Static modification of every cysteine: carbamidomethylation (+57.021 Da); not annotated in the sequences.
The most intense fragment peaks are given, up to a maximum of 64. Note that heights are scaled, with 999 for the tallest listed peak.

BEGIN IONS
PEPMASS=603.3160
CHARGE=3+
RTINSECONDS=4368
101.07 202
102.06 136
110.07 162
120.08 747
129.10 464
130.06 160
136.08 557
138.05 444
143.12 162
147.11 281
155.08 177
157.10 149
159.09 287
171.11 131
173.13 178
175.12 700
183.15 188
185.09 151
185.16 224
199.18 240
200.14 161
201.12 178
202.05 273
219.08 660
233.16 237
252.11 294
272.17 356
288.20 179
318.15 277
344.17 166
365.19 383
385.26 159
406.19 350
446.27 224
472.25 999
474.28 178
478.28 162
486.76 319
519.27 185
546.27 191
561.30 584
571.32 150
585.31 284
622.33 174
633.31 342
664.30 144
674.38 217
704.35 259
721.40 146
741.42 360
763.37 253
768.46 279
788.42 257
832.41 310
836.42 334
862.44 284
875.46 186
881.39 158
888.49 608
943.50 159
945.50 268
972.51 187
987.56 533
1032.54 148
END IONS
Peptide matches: {"NHLLSGVDPSNIDAVTR": "99%"}
Mods: none | Molecular formula: C76H126N24O27 | Bond coverage: 12 of 16
Assigned peaks: 175.12 y1 | 446.27 y4 | 561.30 y5 | 674.38 y6 | 788.42 y7 | 875.46 y8 | 972.51 y9 | 486.76 y9^2 | 252.11 b2 | 365.19 b3 | 478.28 b4 | 622.33 b6 | 721.40 b7 | 836.42 b8 | 110.07 imm(H)

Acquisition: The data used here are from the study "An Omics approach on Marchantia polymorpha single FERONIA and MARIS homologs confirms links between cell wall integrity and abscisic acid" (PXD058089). The biological source of the sample is Marchantia polymorpha. Recorded for this sample: run type: fraction series; material: thallus with rhizoids; pooled conditions: Tak-1, Tak-2, Mpfer-1, Mpmri-1; extract: strong cation exchange fractionation; fraction: SCX fraction 8. The sample was digested using trypsin. Peptides were fragmented with HCD and the spectra were recorded on Q Exactive Plus.